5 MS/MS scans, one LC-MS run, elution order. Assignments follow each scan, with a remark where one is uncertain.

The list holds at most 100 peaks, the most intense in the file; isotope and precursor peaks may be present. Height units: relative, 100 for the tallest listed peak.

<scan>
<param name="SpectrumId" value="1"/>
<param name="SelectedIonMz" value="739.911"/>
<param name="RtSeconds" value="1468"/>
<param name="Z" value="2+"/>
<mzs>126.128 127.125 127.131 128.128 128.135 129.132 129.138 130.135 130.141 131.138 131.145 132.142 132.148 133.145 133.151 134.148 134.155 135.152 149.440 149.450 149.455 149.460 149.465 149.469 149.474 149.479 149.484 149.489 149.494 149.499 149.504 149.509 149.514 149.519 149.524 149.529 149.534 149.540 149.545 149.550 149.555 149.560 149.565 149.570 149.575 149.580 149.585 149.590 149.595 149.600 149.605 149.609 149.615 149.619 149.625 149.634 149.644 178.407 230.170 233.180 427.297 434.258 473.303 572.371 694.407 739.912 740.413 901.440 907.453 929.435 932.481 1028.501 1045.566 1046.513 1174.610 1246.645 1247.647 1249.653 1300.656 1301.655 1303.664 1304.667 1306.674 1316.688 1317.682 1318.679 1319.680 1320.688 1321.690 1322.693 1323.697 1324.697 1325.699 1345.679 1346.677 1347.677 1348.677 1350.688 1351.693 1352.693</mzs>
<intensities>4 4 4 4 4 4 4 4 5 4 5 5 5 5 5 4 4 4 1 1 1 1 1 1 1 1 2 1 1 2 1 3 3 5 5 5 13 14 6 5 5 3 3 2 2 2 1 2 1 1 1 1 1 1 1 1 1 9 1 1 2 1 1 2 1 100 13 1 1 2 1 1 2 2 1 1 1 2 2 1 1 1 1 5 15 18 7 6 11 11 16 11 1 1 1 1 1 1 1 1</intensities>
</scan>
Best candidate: no peptide assigned

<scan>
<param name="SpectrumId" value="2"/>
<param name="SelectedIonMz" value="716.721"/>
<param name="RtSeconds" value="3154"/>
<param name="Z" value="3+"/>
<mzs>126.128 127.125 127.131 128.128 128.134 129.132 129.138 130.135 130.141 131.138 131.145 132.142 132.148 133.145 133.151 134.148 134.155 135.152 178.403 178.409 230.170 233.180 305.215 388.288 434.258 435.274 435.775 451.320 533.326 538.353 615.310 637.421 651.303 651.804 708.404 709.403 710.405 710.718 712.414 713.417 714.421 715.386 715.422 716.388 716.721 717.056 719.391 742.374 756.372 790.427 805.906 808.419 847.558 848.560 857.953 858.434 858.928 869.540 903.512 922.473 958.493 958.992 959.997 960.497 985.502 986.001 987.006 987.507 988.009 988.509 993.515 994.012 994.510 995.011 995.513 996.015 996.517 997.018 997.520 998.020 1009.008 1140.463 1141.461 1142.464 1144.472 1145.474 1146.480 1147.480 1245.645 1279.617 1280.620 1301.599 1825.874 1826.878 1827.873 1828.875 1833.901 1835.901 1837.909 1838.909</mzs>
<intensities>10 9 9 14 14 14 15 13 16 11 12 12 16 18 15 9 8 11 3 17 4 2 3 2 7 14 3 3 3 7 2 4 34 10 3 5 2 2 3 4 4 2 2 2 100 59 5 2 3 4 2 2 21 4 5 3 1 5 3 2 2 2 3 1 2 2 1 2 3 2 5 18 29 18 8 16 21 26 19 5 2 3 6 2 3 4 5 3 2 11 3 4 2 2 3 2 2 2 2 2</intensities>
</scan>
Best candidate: [TMTpro]-EVGEAIC[Carbamidomethyl]TDPLVSK[TMTpro] plus a sodium ion in place of a proton (+21.982 Da), site not determined
Assignment confidence: 0.90
Runners-up: -
Assigned peaks: reporter 126.128; reporter 127.125; reporter 127.131; reporter 128.128; reporter 128.134; reporter 129.132; reporter 129.138; reporter 130.135; reporter 130.141; reporter 131.138; reporter 131.145; reporter 132.142; reporter 132.148; reporter 133.145; reporter 133.151; reporter 134.148; reporter 134.155; reporter 135.152; intact tag 305.215; b1 434.258; y1 451.320; b2 533.326; y2 538.353; y3 637.421; parent-H2O(3+) 710.718; parent(3+) 716.721; parent(3+) M+1 717.056; b4 719.391; b5 790.427; y12(2+) 808.419; y5 847.558; y5 M+1 848.560; y13(2+) 857.953; b6 903.512; y8 1245.645; b9 1301.599

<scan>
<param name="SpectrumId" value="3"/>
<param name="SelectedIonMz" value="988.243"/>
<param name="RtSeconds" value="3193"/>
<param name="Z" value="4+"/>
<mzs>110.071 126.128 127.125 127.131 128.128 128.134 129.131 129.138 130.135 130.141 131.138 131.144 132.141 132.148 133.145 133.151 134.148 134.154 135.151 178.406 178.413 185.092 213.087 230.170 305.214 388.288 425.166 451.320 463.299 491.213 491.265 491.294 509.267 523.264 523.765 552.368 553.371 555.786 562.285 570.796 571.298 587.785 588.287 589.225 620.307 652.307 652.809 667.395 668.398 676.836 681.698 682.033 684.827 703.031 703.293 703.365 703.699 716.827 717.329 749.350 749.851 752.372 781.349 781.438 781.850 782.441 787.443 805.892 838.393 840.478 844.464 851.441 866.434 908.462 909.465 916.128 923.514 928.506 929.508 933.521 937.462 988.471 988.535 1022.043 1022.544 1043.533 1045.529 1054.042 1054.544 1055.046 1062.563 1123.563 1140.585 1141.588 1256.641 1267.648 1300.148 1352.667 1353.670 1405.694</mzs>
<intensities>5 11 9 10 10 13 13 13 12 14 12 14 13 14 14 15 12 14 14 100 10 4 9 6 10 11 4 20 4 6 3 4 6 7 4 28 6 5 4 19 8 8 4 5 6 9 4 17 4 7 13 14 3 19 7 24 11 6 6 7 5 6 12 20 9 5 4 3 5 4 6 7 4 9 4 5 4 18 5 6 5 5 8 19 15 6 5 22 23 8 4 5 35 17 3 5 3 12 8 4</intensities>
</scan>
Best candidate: [TMTpro]-WM[Oxidation]NVGHEEEELK[TMTpro]PYTEPDPDFNDTK[TMTpro] via the M+1 peak
Assignment confidence: 0.98
Runners-up: -
Assigned peaks: imm. H 110.071; reporter 126.128; reporter 127.125; reporter 127.131; reporter 128.128; reporter 128.134; reporter 129.131; reporter 129.138; reporter 130.135; reporter 130.141; reporter 131.138; reporter 131.144; reporter 132.141; reporter 132.148; reporter 133.145; reporter 133.151; reporter 134.148; reporter 134.154; reporter 135.151; internal PD-CO 185.092; internal PD 213.087; intact tag 305.214; internal PDPD 425.166; y1 451.320; a1 463.299; internal PYTE 491.213; b1 491.294; b6(2+) 523.264; b6(2+) M+1 523.765; y2 552.368; y2 M+1 553.371; y7-NH3(2+) 562.285; y7(2+) 570.796; y7(2+) M+1 571.298; b7(2+) 587.785; b7(2+) M+1 588.287; internal PDFND 589.225; b8(2+) 652.307; b8(2+) M+1 652.809; y3 667.395; y3 M+1 668.398; y9(2+) 676.836; b12(3+) 703.031; internal PYTEPD 703.293; b12(3+) M+1 703.365; b12(3+) M+2 703.699; b9(2+) 716.827; b9(2+) M+1 717.329; b3 752.372; b10(2+) 781.349; y4 781.438; b10(2+) M+1 781.850; y4 M+1 782.441; b4-CH4SO 787.443; b5-CH4SO 844.464; b4 851.441; b16(3+) 866.434; b5 908.462; b5 M+1 909.465; y5 928.506; y5 M+1 929.508; y6 1043.533; b6 1045.529; b12(2+) 1054.042; b12(2+) M+1 1054.544; b12(2+) M+2 1055.046; y7-NH3 1123.563; y7 1140.585; y7 M+1 1141.588; y9 1352.667; y9 M+1 1353.670

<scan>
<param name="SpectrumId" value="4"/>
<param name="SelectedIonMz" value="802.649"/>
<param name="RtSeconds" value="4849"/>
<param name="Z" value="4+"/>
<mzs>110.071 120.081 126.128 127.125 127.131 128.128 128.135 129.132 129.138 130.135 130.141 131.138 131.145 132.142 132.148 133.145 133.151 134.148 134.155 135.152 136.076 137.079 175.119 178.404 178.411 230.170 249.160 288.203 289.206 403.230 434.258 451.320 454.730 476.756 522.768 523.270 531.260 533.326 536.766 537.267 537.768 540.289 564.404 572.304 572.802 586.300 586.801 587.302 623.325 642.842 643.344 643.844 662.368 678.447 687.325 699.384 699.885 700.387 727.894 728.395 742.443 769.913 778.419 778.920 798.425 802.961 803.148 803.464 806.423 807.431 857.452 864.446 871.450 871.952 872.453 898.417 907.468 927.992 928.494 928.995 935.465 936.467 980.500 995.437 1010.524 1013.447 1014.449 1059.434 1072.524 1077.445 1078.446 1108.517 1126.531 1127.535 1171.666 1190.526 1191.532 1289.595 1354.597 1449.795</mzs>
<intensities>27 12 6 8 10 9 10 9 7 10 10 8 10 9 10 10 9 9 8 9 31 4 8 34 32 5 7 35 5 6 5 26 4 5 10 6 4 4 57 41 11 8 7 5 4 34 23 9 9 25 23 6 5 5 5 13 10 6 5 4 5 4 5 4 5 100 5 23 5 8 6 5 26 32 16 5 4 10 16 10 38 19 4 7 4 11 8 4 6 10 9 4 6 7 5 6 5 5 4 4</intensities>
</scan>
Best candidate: [TMTpro]-VEESGEHVILGTGELYLDC[Carbamidomethyl]VM[Dioxidation]HDLR
Assignment confidence: 0.90
Runners-up: -
Assigned peaks: imm. H 110.071; reporter 126.128; reporter 127.125; reporter 127.131; reporter 128.128; reporter 128.135; reporter 129.132; reporter 129.138; reporter 130.135; reporter 130.141; reporter 131.138; reporter 131.145; reporter 132.142; reporter 132.148; reporter 133.145; reporter 133.151; reporter 134.148; reporter 134.155; reporter 135.152; imm. Y 136.076; imm. Y M+1 137.079; y1 175.119; y2 288.203; y2 M+1 289.206; y3 403.230; b2 533.326; b7(2+) 536.766; b7(2+) M+1 537.267; b7(2+) M+2 537.768; y4 540.289; b8(2+) 586.300; b8(2+) M+1 586.801; b8(2+) M+2 587.302; b9(2+) 642.842; b9(2+) M+1 643.344; b9(2+) M+2 643.844; b3 662.368; b10(2+) 699.384; b10(2+) M+1 699.885; b10(2+) M+2 700.387; b11(2+) 727.894; b11(2+) M+1 728.395; b12(2+) 778.419; b12(2+) M+1 778.920; b5 806.423; b14(2+) 871.450; b14(2+) M+1 871.952; b14(2+) M+2 872.453; a6 907.468; b15(2+) 927.992; b15(2+) M+1 928.494; b15(2+) M+2 928.995; b6 935.465; b6 M+1 936.467; y8-H2O 1059.434; b7 1072.524; y8 1077.445; y8 M+1 1078.446; y9 1190.526; y9 M+1 1191.532

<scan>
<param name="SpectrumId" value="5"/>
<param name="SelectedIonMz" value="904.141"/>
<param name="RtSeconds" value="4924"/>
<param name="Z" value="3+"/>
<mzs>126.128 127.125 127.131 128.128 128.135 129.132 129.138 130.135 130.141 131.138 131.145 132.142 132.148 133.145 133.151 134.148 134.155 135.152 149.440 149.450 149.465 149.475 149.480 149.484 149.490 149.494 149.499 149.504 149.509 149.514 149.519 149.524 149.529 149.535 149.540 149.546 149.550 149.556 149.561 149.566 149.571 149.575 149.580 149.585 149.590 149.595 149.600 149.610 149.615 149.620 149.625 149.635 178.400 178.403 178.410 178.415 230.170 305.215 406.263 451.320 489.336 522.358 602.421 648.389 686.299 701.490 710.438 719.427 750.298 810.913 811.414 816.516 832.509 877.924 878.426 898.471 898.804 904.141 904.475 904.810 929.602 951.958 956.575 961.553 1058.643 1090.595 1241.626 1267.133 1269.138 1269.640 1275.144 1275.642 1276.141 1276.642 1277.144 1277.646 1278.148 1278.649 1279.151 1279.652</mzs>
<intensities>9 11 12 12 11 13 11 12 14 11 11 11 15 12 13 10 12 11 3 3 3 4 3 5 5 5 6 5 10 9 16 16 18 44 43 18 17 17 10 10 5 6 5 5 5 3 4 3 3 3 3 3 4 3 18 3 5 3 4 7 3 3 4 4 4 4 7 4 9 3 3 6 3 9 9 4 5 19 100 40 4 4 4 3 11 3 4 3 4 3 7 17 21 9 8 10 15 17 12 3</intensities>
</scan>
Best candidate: [TMTpro]-TLEALEEGGGELNDFVSTAK[TMTpro] and a sodium ion in place of a proton (+21.982 Da), position not fixed by the fragments
Assignment confidence: 0.40
Runners-up: -
Assigned peaks: reporter 126.128; reporter 127.125; reporter 127.131; reporter 128.128; reporter 128.135; reporter 129.132; reporter 129.138; reporter 130.135; reporter 130.141; reporter 131.138; reporter 131.145; reporter 132.142; reporter 132.148; reporter 133.145; reporter 133.151; reporter 134.148; reporter 134.155; reporter 135.152; intact tag 305.215; b1 406.263; y1 451.320; y2 522.358; b3 648.389; y4 710.438; b4 719.427; y13(2+) 810.913; y13(2+) M+1 811.414; b5 832.509; parent-NH3(3+) 898.471; parent-NH3(3+) M+1 898.804; parent(3+) 904.141; y6 956.575; b6 961.553; b7 1090.595

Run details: Sample: Homo sapiens. Peptides were generated by digestion with trypsin. Fragmentation: HCD; instrument: Orbitrap Fusion Lumos.